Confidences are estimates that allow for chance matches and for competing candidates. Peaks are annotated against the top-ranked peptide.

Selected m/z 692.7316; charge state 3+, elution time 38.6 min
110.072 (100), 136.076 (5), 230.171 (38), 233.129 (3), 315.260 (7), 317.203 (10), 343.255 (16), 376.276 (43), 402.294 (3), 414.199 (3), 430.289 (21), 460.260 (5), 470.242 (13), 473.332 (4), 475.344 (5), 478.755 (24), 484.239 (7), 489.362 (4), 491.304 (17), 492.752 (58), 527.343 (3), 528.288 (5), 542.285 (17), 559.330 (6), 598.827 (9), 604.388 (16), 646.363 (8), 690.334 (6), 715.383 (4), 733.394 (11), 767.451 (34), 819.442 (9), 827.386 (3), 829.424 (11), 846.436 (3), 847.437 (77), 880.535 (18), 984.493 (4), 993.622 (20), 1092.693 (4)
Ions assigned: 376.276 -> y1; 491.304 -> y2; 604.388 -> y3; 767.451 -> y4; 880.535 -> y5; 993.622 -> y6; 1092.693 -> y7; 460.260 -> b2; 559.330 -> b3; 646.363 -> b4; 733.394 -> b5; 847.437 -> b6; 984.493 -> b7; 492.752 -> b7++; 542.285 -> b8++; 598.827 -> b9++; 715.383 -> b5-H2O; 829.424 -> b6-H2O; 484.239 -> b7-NH3++; 819.442 -> a6; 110.072 -> immonium H; 136.076 -> immonium Y; 230.171 -> cleaved tag
What it could be:
1. [+229.1629]-TEVSSNHVLIYLDK[+229.1629] | 0.99
Mods: a TMT 6/10/11-plex tag on the N-terminus and a TMT 6/10/11-plex tag on K14
Mass error: +2.9 ppm
Bond coverage: 12 of 13
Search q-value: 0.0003
Protein: Alpha-2-macroglobulin (A2M, P01023)
Residues: 1408-1421
Species: Homo sapiens
Observed mass: 2075.173 Da

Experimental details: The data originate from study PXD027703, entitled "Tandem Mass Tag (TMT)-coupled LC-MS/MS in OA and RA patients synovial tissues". This one is from Homo sapiens. Sample conditions: run type: fraction series; material: synovial tissue; mixed groups: rheumatoid arthritis pools and osteoarthritis pools; extract: high pH reversed-phase peptide fraction. The enzyme used for digestion was trypsin. Precursors were fragmented using HCD; instrument: Q Exactive.